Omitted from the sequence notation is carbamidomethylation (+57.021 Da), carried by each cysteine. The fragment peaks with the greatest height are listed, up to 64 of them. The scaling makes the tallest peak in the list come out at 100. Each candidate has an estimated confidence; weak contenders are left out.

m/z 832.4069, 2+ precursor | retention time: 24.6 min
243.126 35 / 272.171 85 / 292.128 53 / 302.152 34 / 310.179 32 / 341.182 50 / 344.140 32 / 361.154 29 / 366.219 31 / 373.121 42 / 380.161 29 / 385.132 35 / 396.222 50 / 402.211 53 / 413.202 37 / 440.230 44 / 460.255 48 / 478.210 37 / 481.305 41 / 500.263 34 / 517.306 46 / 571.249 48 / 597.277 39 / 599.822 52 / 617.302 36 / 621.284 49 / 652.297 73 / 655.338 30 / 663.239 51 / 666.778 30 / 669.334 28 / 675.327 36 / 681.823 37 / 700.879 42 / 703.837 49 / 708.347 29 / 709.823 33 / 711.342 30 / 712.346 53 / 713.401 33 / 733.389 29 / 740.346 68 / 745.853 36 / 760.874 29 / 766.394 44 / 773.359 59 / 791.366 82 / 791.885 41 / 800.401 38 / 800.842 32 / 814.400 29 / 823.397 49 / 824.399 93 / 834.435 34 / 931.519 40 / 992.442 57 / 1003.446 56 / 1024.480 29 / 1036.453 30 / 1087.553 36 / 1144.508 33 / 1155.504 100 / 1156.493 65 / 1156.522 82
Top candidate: ALGPGIYSNPGSYDPR 0.90
Chemical formula: C74H110N20O24; Monoisotopic mass: 1662.8002 Da; Precursor mass error: -0.6 ppm; Explained intensity: 19%; Bonds covered: 6 of 15; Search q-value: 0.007; Species: Mus musculus; Precursor neutral mass: 1662.799 Da; Order not fixed by the main ion series: A1-L2, G3-G5, S8-N9, P10-D14, P15-R16
Peak assignments:
272.171 y2
791.366 y7
992.442 y9
1155.504 y10
740.346 y14^2
396.222 b5
773.359 y7-H2O
823.397 precursor-H2O^2

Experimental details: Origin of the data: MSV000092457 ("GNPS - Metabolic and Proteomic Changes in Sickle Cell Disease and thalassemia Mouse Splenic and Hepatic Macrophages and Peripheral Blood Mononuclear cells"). The sample originates from Mus musculus. The study asks how macrophage metabolism and proteome are reprogrammed in two mouse models of beta-globin disorders: Berkeley sickle cell mice (Berk-ss) and beta-thalassemia mice (Hbbth3/+). Both are compared with background C57BL6/J mice. Spleen macrophages, liver macrophages and peripheral blood mononuclear cells were profiled by metabolomics and proteomics. Conditions of this sample: material: spleen macrophages; health: beta-thalassemia; genotype: Hbbth3/+ (heterozygous beta1/beta2 globin deletion). The proteins were cleaved with trypsin. Spectra were acquired on timsTOF Pro 2.